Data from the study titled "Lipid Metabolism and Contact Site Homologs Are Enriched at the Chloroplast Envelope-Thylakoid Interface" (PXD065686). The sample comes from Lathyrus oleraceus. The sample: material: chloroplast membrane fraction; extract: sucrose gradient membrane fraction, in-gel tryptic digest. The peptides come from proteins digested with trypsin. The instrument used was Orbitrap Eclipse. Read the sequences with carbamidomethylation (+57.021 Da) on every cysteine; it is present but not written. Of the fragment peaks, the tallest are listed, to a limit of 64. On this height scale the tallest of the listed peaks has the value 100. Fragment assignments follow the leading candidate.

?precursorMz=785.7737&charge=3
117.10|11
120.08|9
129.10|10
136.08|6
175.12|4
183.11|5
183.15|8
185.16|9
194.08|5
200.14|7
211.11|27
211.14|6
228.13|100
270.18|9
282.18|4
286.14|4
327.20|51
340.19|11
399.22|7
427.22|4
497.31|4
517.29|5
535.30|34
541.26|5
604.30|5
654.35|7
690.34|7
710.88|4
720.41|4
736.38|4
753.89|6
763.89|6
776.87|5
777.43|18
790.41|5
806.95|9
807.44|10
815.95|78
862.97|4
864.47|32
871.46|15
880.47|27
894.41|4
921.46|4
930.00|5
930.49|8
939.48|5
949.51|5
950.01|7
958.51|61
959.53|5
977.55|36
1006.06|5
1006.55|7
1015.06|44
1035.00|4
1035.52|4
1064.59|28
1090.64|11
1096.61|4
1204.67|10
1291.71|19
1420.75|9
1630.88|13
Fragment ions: y5 at 535.30; y7 +GK at 720.41; y8 +G at 777.43; y9 +S at 864.47; y10 +L at 977.55; y11 +I at 1090.64; y12 +N at 1204.67; y13 +S at 1291.71; y14 +E at 1420.75; y14^2 at 710.88; y16 +PL at 1630.88; y16^2 at 815.95; y17^2 +E at 880.47; y18^2 +V at 930.00; y19^2 +G at 958.51; y20^2 +I at 1015.06; b2 +VQ at 228.13; b3 +V at 327.20; b5 +IG at 497.31; b10 at 1064.59; b19^2 at 959.53; y1-H2O at 129.10; y16-H2O^2 at 806.95; y16-NH3^2 at 807.44; y17-H2O^2 at 871.46; y19-H2O^2 at 949.51; y19-NH3^2 at 950.01; y20-H2O^2 at 1006.06; y20-NH3^2 at 1006.55; b2-NH3 at 211.11; a2 at 200.14; internal PL-CO at 183.15; internal PL at 211.14; internal VIG at 270.18; internal GVE at 286.14; internal EPL at 340.19; internal IGVE at 399.22; internal PLES at 427.22; internal PLESN at 541.26; internal PLESNI at 654.35; y18^2 13C at 930.49
Ranked matches:
1. VQVIGVEPLESNILSGGKPGPHK, 99%
Modified residues: none | Elemental formula: C105H175N29O32 | Theoretical neutral mass: 2354.2958 Da | Explained intensity: 86% | Cleavages seen: 16 of 22 | From protein: Cysteine synthase (KIW84_073094, A0A9D4VMZ2) | Position in protein: 263-285 | Stretches of unproven order: V1-Q2, P8-L9, G17-K18, G20-K23